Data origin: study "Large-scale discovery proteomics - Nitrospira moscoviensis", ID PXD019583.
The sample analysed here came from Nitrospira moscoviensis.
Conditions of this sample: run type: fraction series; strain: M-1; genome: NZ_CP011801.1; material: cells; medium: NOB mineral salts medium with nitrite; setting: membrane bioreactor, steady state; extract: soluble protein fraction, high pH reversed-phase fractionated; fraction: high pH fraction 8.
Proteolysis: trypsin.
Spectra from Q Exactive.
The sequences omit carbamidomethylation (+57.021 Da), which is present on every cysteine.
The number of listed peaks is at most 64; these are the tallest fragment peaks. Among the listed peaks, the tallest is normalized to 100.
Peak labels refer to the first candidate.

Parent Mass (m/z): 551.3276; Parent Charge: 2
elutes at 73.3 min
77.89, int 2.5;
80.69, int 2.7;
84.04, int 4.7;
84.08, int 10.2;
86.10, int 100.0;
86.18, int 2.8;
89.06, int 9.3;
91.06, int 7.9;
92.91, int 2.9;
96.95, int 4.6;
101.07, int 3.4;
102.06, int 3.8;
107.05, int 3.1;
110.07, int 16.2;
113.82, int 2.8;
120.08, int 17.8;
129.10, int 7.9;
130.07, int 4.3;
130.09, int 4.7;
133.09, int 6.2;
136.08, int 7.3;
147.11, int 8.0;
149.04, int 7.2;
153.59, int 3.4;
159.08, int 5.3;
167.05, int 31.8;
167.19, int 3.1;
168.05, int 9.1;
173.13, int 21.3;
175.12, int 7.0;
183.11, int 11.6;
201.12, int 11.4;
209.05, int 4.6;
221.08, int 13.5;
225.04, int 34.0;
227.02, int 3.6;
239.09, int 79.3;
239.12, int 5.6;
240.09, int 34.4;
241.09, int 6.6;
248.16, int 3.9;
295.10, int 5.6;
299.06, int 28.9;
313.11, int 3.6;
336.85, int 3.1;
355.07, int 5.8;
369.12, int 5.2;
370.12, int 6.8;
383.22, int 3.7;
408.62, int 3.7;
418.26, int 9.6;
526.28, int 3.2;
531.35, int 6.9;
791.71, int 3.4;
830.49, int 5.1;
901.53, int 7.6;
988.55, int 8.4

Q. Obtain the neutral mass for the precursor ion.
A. 1100.641 Da [(m/z − 1.00728) × 2].

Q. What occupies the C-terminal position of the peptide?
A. Lysine [K].

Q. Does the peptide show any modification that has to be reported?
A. No, nothing to report.

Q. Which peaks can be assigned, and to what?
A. y1 +K (147.11); y2 +T (248.16); y4 +GL (418.26); y5 +L (531.35); y8 +GEL (830.49); y9 +A (901.53); y10 +S (988.55); b2 +LS (201.12); y1-H2O (129.10); y1-NH3 (130.09); b2-H2O (183.11); a2 (173.13); imm. E-H2O (84.04); imm. K-NH3 (84.08); imm. L/I (86.10); imm. E (102.06)

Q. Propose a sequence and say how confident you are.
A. LSAGELLGLTK, probability 99%

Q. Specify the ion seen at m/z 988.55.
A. m/z 988.55 corresponds to y10, i.e. the last 10 residues (SAGELLGLTK), charge 1+.

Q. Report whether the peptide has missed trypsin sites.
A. None.

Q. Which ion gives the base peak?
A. That peak, m/z 86.10, is imm. L/I: the immonium ion of leucine or isoleucine.

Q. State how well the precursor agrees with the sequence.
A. By calculation the m/z is 551.3293, which means an error of -3.2 ppm.